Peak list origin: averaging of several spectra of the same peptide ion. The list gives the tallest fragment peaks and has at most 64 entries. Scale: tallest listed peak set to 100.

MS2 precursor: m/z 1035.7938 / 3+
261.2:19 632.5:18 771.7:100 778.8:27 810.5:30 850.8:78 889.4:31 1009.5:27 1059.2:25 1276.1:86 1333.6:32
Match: EVIVDPTPHEANNFPSTDN(+0.98)HEENEQNK - 25%; or EVIVDPTPHEAN(+0.98)NFPSTDNHEENEQNK - 10%; or EVIVDPTPHEANN(+0.98)FPSTDNHEENEQNK - 10%; or EVIVDPTPHEANNFPSTDNHEENEQ(+0.98)NK - 5%
The doubt is over which residue is modified.
Peak identities (first sequence): 261.2 = y2; 632.5 = y5; 771.7 = y13²⁺; 1059.2 = y18²⁺; 850.8 = y22³⁺; 889.4 = y23³⁺; 1009.5 = y8-H2O; 778.8 = y20-H2O³⁺

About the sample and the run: Species of origin: Zea mays. Fragment ions were generated by HCD. Fragment masses are of low resolution, good to about 0.5 m/z.